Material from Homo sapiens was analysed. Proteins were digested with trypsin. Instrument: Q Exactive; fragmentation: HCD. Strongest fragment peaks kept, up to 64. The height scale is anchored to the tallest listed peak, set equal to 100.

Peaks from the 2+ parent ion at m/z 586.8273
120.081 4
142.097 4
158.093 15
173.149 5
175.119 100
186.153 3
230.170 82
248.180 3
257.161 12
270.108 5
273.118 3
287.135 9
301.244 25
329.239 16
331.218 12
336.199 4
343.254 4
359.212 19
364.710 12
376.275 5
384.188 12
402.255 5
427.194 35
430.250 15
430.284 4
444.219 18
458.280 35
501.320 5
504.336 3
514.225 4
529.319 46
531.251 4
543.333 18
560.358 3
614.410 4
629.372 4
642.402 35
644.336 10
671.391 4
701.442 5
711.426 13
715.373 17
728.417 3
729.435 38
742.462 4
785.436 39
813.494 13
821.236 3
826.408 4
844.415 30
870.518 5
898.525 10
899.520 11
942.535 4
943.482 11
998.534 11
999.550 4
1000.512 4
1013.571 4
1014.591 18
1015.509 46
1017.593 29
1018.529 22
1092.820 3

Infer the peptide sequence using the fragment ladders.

Precursor (2+) at m/z 586.8273: neutral mass 1171.640 Da.

y fragments, read from the C-terminus, starting with one water and one proton (19.018):
y1 175.119: +156.101 = R
y(n) 444.219: +269.100 = unidentified residues
y(n) 531.251: +87.032 = S
y(n) 644.336: +113.085 = L/I
y(n) 715.373: +71.037 = A
y(n) 844.415: +129.042 = E
MH+ - last y ion: 328.23 = V with the terminal +229.16

The b series goes from the N-terminus, and its starting value is a proton (1.007):
b1 329.239: +328.232 = V with the terminal +229.16
b2 458.280: +129.041 = E
b3 529.319: +71.039 = A
b4 642.402: +113.083 = L/I
b5 729.435: +87.033 = S
b(n) 998.534: +269.099 = unidentified residues
Gap from the last b ion to MH+ - H2O: 156.10 = R

Sequence with mass gaps: (tmt)-VEALS[gap 269.099]R. Read L as L or I.

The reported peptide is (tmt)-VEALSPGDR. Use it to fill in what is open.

PGD weighs 269.101, for the gap of 269.099.
Whole peptide: calculated 1171.640 Da, measured 1171.640.

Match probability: 0.99
Interpreted peaks:
  158.093 y1-NH3
  175.119 y1
  230.170 cleaved tag
  270.108 int PGD
  273.118 y2-NH3
  301.244 a1
  329.239 b1
  427.194 y4-NH3
  430.284 a2
  444.219 y4
  458.280 b2
  501.320 a3
  514.225 y5-NH3
  529.319 b3
  531.251 y5
  614.410 a4
  642.402 b4
  644.336 y6
  701.442 a5
  711.426 b5-H2O
  715.373 y7
  729.435 b5
  826.408 y8-H2O
  844.415 y8
  998.534 b8
Likely co-fragmented peptide: (tmt)-EAIQGGIVR (2+), giving b2 430.250, b3 543.333, y6 629.372, b4 671.391, b5 728.417, y7 742.462, b6 785.436, y8 813.494, b7 898.525